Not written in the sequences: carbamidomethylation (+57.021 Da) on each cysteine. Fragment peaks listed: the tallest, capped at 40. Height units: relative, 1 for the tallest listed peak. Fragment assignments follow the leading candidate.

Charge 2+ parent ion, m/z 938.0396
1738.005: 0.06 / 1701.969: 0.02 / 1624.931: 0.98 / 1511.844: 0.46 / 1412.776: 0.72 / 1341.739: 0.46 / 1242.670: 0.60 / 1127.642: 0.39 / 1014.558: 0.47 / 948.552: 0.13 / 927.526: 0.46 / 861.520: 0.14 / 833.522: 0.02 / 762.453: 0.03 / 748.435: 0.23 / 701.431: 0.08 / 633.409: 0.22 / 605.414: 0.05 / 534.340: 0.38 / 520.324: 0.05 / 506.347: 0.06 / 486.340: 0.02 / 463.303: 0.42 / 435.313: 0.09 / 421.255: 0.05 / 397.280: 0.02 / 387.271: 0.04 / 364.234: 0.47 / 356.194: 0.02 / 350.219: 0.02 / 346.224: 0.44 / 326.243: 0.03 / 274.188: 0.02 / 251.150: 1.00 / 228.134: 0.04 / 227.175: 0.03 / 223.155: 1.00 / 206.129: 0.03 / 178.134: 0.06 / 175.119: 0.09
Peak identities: 175.119: y1, 274.188: y2, 387.271: y3, 486.340: y4, 701.431: y6, 927.526: y8, 1014.558: y9, 1127.642: y10, 1242.670: y11, 1341.739: y12, 1412.776: y13, 1511.844: y14, 1624.931: y15, 1738.005: y16, 251.150: b2, 364.234: b3, 463.303: b4, 534.340: b5, 633.409: b6, 748.435: b7, 861.520: b8, 948.552: b9, 346.224: b3-H2O, 223.155: a2, 435.313: a4, 506.347: a5, 605.414: a6, 833.522: a8, 227.175: int IL, 228.134: int QV, 326.243: int ILV, 397.280: int ILVA
Suggested sequence: HILVAVDLSPESQVLVR
Conf.: very high, 99%
Modifications: none
Molecular formula: C84H143N23O25
Calculated monoisotopic mass: 1874.0625 Da
Bond coverage: 14 of 16
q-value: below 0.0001
Observed mass: 1874.065 Da
Residues whose order the peaks leave open: P10-E11, S12-Q13

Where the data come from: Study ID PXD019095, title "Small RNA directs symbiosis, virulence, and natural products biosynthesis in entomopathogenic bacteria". The material is from Photorhabdus laumondii. The study examines how the Hfq-dependent small RNA ArcZ controls specialized metabolite production in entomopathogenic bacteria by base-pairing with the mRNA of the repressor HexA. Label-free proteomics of bacterial cell pellets was used alongside transcriptomics to describe the regulon. Digestion: trypsin. Run on Q Exactive.